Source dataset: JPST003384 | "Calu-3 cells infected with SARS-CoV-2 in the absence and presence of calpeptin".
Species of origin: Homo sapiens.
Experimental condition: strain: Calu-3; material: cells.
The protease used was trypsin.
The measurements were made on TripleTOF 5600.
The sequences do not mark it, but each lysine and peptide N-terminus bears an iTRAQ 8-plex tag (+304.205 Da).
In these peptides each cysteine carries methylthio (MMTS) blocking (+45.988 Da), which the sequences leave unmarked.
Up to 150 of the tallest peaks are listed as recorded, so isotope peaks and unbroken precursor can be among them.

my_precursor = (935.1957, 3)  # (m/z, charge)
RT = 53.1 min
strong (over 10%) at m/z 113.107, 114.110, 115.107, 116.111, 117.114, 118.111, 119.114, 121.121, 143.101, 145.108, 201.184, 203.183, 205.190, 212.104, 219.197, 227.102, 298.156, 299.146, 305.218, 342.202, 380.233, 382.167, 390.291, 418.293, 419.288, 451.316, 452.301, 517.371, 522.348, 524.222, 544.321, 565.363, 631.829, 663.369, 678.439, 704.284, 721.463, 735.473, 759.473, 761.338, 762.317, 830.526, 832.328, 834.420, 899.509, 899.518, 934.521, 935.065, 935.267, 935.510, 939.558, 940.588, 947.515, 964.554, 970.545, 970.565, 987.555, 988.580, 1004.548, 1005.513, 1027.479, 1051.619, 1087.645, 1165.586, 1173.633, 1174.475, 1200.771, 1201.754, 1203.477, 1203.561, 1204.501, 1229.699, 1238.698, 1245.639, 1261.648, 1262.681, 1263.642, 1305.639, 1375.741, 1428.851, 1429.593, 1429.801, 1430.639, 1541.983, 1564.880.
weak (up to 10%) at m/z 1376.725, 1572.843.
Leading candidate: LVGQGASAVLLDLPNSGGEAQAK
Posterior probability: 0.99
Close rivals: none close
Calculated mass: 2802.5701 Da
Precursor mass error: -1.7 ppm
Explained intensity: 43%
Backbone bonds with an ion: 12 of 22
From protein: 3-hydroxyacyl-CoA dehydrogenase type-2 (HSD17B10, Q99714)
Organism: Homo sapiens
Measured neutral mass: 2802.565 Da
Peaks accounted for: 451.32 [y1]; 988.58 [b8]; 517.37 [b2]; 418.29 [b1]; 121.12 [reporter ion]; 119.11 [reporter ion]; 1262.68 [y10]; 117.11 [reporter ion]; 970.57 [b8-H2O]; 113.11 [reporter ion]; 1087.65 [b9]; 899.52 [b7-H2O]; 116.11 [reporter ion]; 114.11 [reporter ion]; 759.47 [b5]; 721.46 [y4]; 522.35 [y2]; 631.83 [y10 2+]; 964.55 [y7]; 115.11 [reporter ion]; 118.11 [reporter ion]; 1245.64 [y10-NH3]; 899.51 [y15-H2O 2+]; 342.20 [internal LLD]; 830.53 [b6]; 947.52 [y7-NH3]; 1428.85 [b12]; 987.56 [y17 2+]; 1375.74 [y11]